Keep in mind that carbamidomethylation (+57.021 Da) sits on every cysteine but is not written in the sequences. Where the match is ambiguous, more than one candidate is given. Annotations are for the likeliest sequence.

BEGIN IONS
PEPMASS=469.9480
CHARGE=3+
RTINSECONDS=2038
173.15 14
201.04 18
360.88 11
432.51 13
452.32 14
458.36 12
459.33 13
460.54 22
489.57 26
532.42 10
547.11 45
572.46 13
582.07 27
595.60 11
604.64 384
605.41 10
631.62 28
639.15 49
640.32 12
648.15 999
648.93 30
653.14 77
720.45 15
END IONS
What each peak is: y8 2+ = 489.57; y9 2+ +D = 547.11; y10 2+ +D = 604.64; y11 2+ +S = 648.15; b10 2+ = 582.07; b11 2+ +V = 631.62
Ranked matches: {"ISDDIIRHIVVK": "confident, 99%"}
Mods: none
Calculated monoisotopic mass: 1406.8245 Da
Error: -1.7 ppm
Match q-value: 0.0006
Protein match: Small ribosomal subunit protein bS6 (rpsF, P21468)
Observed mass: 1406.822 Da
Stretches of unproven order: I5-V10

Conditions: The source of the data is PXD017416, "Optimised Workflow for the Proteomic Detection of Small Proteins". The sample was prepared from Bacillus subtilis subsp. subtilis str. 168. Sample conditions: strain: 168 trp+; material: cells (intracellular proteins); extract: Lys-C digest; method: LTQ Orbitrap Elite, CID. Tandem mass spectra were obtained by CID. Low-resolution MS/MS; allow 0.5 m/z on fragment masses.